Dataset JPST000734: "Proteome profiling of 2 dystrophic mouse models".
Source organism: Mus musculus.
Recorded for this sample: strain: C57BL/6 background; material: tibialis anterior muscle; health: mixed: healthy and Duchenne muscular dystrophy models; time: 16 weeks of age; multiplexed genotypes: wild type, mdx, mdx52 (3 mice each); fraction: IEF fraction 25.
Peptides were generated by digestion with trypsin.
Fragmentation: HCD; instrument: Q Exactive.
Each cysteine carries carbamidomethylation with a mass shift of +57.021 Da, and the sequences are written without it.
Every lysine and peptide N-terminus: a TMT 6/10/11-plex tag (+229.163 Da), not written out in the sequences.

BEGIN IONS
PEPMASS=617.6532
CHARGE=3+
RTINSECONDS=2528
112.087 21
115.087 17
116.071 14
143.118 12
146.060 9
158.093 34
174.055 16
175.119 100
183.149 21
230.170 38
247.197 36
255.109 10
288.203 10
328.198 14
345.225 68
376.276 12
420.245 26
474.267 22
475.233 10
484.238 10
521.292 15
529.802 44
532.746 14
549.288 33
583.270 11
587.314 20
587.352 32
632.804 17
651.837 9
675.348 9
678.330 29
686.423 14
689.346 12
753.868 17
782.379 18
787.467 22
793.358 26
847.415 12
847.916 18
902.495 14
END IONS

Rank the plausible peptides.
W[Trp->Kynurenin]EEDRDTVIEGLR - 0.90

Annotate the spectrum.
175.119: y1
345.225: y3
529.802: y9++
230.170: intact tag
158.093: y1-NH3
549.288: b2
587.352: y5
678.330: b3
793.358: b4
420.245: b1
474.267: y4
787.467: y7
112.087: R-NH3 immonium
587.314: y10++
782.379: b11++
753.868: b10++
632.804: b8++
521.292: a2
532.746: b6++
902.495: y8
328.198: y3-NH3
686.423: y6
689.346: b9++
583.270: b7++
288.203: y2
475.233: b5++
651.837: y11++